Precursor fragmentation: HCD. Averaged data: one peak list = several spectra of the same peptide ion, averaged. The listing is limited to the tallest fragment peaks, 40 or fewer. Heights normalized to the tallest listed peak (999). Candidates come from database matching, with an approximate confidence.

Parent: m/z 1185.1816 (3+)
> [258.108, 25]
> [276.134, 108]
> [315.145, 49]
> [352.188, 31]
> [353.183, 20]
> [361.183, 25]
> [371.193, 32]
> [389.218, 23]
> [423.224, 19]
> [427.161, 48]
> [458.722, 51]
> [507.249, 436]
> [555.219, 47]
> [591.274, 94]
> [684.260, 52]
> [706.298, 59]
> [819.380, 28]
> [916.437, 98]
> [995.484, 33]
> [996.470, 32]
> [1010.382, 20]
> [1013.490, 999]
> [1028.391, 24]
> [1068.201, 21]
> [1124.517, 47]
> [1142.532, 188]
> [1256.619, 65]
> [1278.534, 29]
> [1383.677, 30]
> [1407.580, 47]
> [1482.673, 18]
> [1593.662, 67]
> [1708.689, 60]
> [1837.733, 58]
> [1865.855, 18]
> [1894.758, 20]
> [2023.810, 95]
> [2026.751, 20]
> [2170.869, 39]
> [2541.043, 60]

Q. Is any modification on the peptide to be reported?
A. Yes. Mods: cyclisation to pyroglutamate on Q1.

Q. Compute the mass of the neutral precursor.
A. 3552.523 Da; that is (m/z − 1.00728) times 3.

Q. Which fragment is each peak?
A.
m/z 258.108: int. QE
m/z 276.134: int. FQ
m/z 315.145: int. WQ
m/z 353.183: int. QLE-18
m/z 361.183: y3
m/z 371.193: int. QLE
m/z 389.218: int. FQL
m/z 423.224: int. PPLD
m/z 427.161: b3
m/z 458.722: y8^2
m/z 507.249: y9^2
m/z 555.219: b4
m/z 591.274: y5
m/z 684.260: b5
m/z 706.298: y6
m/z 819.380: y7
m/z 916.437: y8
m/z 995.484: y9-18
m/z 996.470: y9-17
m/z 1010.382: b8-18
m/z 1013.490: y9
m/z 1028.391: b8
m/z 1124.517: y10-18
m/z 1142.532: y10
m/z 1278.534: b10
m/z 1383.677: y12
m/z 1407.580: b11
m/z 1593.662: b12
m/z 1708.689: b13
m/z 1837.733: b14
m/z 1894.758: b15
m/z 2023.810: b16
m/z 2170.869: b17
m/z 2541.043: b20

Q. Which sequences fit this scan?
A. Q(pyro)EWQEENTLHEWDEGEFQLEPPLDTEEGR
P(correct): 99%